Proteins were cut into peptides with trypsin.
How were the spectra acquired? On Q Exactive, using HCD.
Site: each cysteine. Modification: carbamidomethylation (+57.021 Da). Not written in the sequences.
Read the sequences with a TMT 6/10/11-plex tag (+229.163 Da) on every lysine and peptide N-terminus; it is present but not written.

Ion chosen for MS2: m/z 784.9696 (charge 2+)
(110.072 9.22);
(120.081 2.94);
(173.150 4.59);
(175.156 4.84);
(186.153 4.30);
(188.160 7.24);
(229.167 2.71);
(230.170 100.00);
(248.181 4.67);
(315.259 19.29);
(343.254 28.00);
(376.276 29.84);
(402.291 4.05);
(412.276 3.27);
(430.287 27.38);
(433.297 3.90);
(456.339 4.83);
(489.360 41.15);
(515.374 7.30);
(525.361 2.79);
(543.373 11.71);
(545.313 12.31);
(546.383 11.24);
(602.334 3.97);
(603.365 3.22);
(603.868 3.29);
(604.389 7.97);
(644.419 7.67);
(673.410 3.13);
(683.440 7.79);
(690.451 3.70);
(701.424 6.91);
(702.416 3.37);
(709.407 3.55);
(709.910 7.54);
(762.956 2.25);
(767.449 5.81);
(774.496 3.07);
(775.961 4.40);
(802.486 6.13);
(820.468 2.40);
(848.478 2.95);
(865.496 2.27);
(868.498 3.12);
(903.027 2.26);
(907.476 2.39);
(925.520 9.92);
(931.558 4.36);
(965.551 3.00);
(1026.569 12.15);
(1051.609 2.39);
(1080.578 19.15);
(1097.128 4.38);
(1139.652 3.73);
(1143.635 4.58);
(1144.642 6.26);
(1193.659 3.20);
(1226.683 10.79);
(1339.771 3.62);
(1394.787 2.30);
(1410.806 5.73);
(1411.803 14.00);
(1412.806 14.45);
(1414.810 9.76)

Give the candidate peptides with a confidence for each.
LSITGTYDLK
Certainty: firm
Alternative assignments: none

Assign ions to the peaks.
230.170 [intact tag], 315.259 [a1+], 343.254 [b1+], 376.276 [y1+], 402.291 [a2+], 412.276 [b2-H2O+], 430.287 [b2+], 489.360 [y2+], 515.374 [a3+], 525.361 [b3-H2O+], 543.373 [b3+], 604.389 [y3+], 644.419 [b4+], 767.449 [y4+], 774.496 [a6+], 775.961 [precursor-H2O++], 802.486 [b6+], 868.498 [y5+], 925.520 [y6+], 965.551 [b7+], 1026.569 [y7+], 1080.578 [b8+], 1139.652 [y8+], 1193.659 [b9+], 1226.683 [y9+]

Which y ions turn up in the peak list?
y1, y2, y3, y4, y5, y6, y7, y8 and y9.

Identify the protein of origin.
Alpha-1-antitrypsin (SERPINA1, P01009), residues 315 to 324.

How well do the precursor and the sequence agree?
Calculated m/z: 784.9686; error: +1.2 ppm.